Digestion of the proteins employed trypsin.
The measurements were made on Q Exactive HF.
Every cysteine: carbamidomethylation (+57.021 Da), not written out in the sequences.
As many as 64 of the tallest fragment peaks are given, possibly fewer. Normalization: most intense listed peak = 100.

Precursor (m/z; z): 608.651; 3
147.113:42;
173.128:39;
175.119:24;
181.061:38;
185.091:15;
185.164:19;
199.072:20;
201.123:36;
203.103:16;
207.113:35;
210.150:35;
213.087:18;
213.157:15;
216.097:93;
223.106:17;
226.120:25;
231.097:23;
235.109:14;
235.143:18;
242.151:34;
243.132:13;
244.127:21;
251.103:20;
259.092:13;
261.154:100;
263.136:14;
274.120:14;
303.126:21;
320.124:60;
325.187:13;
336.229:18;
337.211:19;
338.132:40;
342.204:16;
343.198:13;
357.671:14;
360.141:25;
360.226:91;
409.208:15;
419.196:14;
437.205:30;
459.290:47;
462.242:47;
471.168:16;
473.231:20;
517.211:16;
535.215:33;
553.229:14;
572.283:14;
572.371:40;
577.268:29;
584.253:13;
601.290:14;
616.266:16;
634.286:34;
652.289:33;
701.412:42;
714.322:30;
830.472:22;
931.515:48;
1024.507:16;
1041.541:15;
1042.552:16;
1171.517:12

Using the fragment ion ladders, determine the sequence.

The precursor sits at m/z 608.651 with charge 3+, so the neutral mass is 1822.931 Da.

The y ions, taken from the C-terminus, build up from water plus a proton (19.018):
y1 147.113: +128.095 = K
y2 261.154: +114.041 = N
y3 360.226: +99.072 = V
y4 459.290: +99.064 = V
y5 572.371: +113.081 = L/I
y6 701.412: +129.041 = E
y7 830.472: +129.060 = E
y8 931.515: +101.043 = T
What remains between the final y ion and the whole peptide (MH+)? 892.42 = an unresolved gap

b series | from N-terminus | start H+ (1.007):
b2 216.097: +215.090 = perhaps N + T, or Q + S (order unknown)
b3 303.126: +87.029 = S
b5 553.229: +250.103 = perhaps S + Y (order unknown)
b6 652.289: +99.060 = V

Across the two ladders, b 652.289 to the complement of y 931.515: 241.14 = perhaps L/I + Q (order unknown)

Reading, N- to C-terminus: [215.090 Da]S[250.103 Da]V[241.14 Da]TEELVVNK (unresolved stretches are given as masses). L = Leu or Ile.

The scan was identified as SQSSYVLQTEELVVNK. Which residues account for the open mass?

SQ accounts for the 215.090 gap (calc. 215.091).
SY accounts for the 250.103 gap (calc. 250.095).
LQ accounts for the 241.14 gap (calc. 241.143).
Its calculated mass is 1822.931 Da, and the precursor gives 1822.931.

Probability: 0.99
Fragment assignments:
261.154 → y(2)
216.097 → b(2)
360.226 → y(3)
320.124 → internal SSY-H2O
931.515 → y(8)
459.290 → y(4)
147.113 → y(1)
701.412 → y(6)
338.132 → internal SSY
572.371 → y(5)
242.151 → internal LQ
634.286 → b(6)-H2O
535.215 → b(5)-H2O
652.289 → b(6)
437.205 → internal SSYV
360.141 → internal TEE
231.097 → internal TE
830.472 → y(7)
303.126 → b(3)
244.127 → y(2)-NH3
199.072 → b(2)-NH3
251.103 → internal SY
185.164 → internal VL-CO
213.087 → internal TE-H2O
235.143 → internal YV-CO
223.106 → internal SY-CO
1042.552 → y(9)-NH3
342.204 → y(6)-H2O^2+
203.103 → internal TE-CO
213.157 → internal VL
1041.541 → y(9)-H2O
553.229 → b(5)
263.136 → internal YV
243.132 → internal EL
343.198 → y(3)-NH3
259.092 → internal EE